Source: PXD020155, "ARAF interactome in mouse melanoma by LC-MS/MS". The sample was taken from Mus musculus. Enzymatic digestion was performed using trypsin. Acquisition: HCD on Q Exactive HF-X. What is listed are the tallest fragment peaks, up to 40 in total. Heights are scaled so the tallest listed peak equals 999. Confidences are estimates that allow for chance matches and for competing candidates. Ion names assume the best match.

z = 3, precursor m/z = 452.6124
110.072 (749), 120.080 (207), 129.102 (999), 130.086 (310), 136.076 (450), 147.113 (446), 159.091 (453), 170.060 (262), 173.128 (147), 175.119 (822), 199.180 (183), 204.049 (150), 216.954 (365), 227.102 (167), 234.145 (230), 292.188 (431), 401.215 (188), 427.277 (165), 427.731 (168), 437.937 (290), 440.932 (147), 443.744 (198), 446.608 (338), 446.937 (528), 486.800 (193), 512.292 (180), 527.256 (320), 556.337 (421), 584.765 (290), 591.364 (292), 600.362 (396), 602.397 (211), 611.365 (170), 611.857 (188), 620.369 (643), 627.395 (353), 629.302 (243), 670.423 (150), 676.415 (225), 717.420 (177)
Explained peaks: y(1) +R = 175.119, y(8)(2+) = 486.800, b(4) = 512.292, b(5) +V = 611.365, b(10)(2+) = 591.364, y(3)-NH3 = 427.277, y(5)-NH3 = 627.395, y(9)-NH3(2+) = 556.337, y(10)-NH3(2+) = 620.369, parent-H2O(3+) = 446.608, parent-NH3(3+) = 446.937
First choice: VQRQVTSLLRR [90%]
Modifications: none | Molecular formula: C57H106N22O16 | Monoisotopic mass: 1354.8157 Da | Error: -0.3 ppm | Intensity explained: 32% | Bond coverage: 4 of 10 | Protein match: E3 ubiquitin-protein ligase MYCBP2 (Mycbp2, Q7TPH6) | Taxon: Mus musculus